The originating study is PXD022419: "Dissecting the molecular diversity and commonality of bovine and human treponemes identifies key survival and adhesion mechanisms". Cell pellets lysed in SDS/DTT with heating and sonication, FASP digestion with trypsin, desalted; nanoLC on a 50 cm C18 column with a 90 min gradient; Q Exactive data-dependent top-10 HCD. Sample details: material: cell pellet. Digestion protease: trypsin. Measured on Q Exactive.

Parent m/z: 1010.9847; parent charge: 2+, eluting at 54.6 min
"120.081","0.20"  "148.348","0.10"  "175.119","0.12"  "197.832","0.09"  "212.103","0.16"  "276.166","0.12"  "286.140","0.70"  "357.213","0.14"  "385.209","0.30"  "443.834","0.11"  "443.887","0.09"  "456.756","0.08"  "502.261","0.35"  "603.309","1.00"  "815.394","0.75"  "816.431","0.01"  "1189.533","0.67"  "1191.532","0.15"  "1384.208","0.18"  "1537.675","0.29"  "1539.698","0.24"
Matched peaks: [(175.119, "y1"), (276.166, "y2"), (502.261, "y4"), (603.309, "y5"), (815.394, "y7"), (1189.533, "y10"), (1537.675, "y13"), (286.140, "b3"), (385.209, "b4"), (357.213, "a4"), (212.103, "int. NP"), (120.081, "Imm-F")]
Peptide matches:
* GDIVVFSNPNYPDTPETR [99%]
Modified residues: none; Chemical formula: C89H133N23O31; Calculated mass: 2019.9538 Da; Precursor error: +0.5 ppm; Matched intensity: 82%; Backbone bonds with an ion: 9 of 17; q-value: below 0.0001; Neutral mass: 2019.955 Da; Order not shown by the fragments: G1-I3, F6-N8, P9-Y11, P12-D13, P15-E16